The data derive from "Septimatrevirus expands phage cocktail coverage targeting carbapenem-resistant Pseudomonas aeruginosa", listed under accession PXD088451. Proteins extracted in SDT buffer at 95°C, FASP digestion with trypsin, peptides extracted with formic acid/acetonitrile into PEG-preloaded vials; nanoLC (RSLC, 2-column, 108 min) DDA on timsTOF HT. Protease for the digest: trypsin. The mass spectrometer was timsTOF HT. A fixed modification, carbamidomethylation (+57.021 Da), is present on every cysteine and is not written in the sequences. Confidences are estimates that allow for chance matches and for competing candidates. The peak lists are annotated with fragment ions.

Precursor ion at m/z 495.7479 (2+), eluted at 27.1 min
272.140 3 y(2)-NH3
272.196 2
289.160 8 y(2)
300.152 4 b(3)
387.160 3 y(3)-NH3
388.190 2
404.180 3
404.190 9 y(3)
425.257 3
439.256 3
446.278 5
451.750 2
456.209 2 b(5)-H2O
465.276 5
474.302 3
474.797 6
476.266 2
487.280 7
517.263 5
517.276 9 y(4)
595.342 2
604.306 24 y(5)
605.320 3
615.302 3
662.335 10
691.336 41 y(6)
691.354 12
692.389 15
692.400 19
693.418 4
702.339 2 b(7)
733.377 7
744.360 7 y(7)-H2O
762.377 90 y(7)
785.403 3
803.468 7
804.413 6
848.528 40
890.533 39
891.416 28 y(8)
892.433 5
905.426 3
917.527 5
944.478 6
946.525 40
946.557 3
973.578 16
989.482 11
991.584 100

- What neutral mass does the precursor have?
  It comes to 989.481 Da, via (m/z − 1.00728) × 2.

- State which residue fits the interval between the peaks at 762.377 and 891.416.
  That is a gap of 129.039, so it matches glutamate (E) (residue mass 129.043).

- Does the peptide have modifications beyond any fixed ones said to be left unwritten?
  The answer is no.

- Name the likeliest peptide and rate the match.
  VEASSLDNR (prob. 99%)

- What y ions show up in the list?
  y2, y3, y4, y5, y6, y7 and y8.

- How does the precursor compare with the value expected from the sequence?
  Theoretical m/z = 495.7462, thus error = +3.5 ppm.